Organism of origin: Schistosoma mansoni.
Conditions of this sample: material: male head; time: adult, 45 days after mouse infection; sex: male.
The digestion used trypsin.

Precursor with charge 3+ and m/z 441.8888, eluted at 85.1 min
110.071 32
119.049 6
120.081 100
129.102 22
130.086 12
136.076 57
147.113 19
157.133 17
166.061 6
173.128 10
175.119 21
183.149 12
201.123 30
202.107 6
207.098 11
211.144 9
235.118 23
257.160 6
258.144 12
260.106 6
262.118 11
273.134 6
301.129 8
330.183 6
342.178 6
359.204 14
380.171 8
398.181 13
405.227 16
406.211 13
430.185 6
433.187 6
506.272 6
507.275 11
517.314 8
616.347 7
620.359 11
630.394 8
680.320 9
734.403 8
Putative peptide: YPHYFPIMQK
Assignment confidence: 90%
Explained intensity: 61%
Bonds covered: 4 of 9
Observed mass: 1322.645 Da
Residues the ladder does not order: Y1-H3, Y4-F5, P6-I7, M8-Q9
Fragment assignments: 147.11 is y1, 406.21 is y3, 616.35 is y5, 398.18 is b3, 129.10 is y1-H2O, 130.09 is y1-NH3, 257.16 is y2-H2O, 258.14 is y2-NH3, 380.17 is b3-H2O, 183.15 is int(PI-CO), 211.14 is int(PI), 235.12 is int(PH), 260.11 is int(MQ), 273.13 is int(HY-CO), 301.13 is int(HY), 110.07 is imm(H), 120.08 is imm(F), 136.08 is imm(Y)